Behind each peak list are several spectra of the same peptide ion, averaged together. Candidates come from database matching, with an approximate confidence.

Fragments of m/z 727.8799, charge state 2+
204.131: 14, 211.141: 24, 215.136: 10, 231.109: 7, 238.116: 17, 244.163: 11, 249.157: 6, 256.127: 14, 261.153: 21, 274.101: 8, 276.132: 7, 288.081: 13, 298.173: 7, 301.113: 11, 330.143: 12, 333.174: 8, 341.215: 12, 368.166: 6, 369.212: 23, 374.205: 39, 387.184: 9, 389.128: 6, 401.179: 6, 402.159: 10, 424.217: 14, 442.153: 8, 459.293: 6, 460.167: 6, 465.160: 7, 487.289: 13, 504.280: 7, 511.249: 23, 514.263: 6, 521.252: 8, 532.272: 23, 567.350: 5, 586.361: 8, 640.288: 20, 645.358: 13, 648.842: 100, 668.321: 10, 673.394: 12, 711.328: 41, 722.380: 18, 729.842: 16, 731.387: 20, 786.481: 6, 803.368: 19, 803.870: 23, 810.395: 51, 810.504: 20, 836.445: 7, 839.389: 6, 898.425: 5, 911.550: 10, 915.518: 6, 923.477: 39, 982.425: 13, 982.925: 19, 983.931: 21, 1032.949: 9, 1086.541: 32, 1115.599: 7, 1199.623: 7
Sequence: ASPLYIVAESYGGK
Posterior probability: 99%
Other candidates: none found
Formula: C67H103N15O21; Calculated mass: 1453.7453 Da; Intensity explained: 59%; Residues the ladder does not order: A1-S2, G13-K14
Explained peaks: y2 204.131, internal PL 211.141, b3-H2O 238.116, b3 256.127, y3 261.153, internal SPL 298.173, a4 341.215, b4 369.212, internal PLY 374.205, internal VAES 387.184, y4 424.217, internal PLYI 487.289, a5 504.280, y5 511.249, b5-H2O 514.263, b5 532.272, internal PLYIV 586.361, y6 640.288, b6 645.358, y12 2+ 648.842, y7 711.328, y8 810.395, y9 923.477, y10 1086.541, y11 1199.623

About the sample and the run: Species: Zea mays. Acquired with CID fragmentation.